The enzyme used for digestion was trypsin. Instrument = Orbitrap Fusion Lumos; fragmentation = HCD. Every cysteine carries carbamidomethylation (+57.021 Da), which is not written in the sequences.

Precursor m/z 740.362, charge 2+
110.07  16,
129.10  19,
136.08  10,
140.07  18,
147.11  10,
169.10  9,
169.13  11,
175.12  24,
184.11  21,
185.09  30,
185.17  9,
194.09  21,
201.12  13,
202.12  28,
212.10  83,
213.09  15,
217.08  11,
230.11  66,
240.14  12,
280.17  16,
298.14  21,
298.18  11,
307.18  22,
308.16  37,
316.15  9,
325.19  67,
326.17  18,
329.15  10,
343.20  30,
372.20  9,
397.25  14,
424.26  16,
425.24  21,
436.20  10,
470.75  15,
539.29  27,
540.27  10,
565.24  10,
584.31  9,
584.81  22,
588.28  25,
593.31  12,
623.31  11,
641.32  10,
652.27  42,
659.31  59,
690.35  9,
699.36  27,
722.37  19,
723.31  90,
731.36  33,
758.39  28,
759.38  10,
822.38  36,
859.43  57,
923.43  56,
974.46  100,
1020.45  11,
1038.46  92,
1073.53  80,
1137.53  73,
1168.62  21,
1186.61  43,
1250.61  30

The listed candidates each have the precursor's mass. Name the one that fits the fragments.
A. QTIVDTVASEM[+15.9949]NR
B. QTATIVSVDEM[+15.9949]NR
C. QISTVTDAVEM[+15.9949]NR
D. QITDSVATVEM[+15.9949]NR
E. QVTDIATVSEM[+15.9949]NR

A fits best. Matched b and y ions by option: 12 for A, 5 for B, 3 for C, 5 for D and 5 for E.

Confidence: 0.99
Peak assignments: y9-CH4SO = 974.46; y9 = 1038.46; y6 = 723.31; b2-H2O = 212.10; y10-CH4SO = 1073.53; y10 = 1137.53; b3-H2O = 325.19; b2 = 230.11; y6-CH4SO = 659.31; y8-CH4SO = 859.43; y8 = 923.43; y11-CH4SO = 1186.61; y5 = 652.27; y7 = 822.38; parent-H2O^2 = 731.36; b3 = 343.20; y11 = 1250.61; a2 = 202.12; y7-CH4SO = 758.39; b5-H2O = 539.29; y5-CH4SO = 588.28; y1 = 175.12; b4-NH3 = 425.24; int VDT-H2O = 298.14; b3-NH3 = 326.17; b4-H2O = 424.26; b2-NH3 = 213.09; int TV = 201.12; int DT = 217.08; y9-H2O = 1020.45; y3 = 436.20; b5-NH3 = 540.27; b6-NH3 = 641.32; y4 = 565.24; int VDT = 316.15; y3-CH4SO = 372.20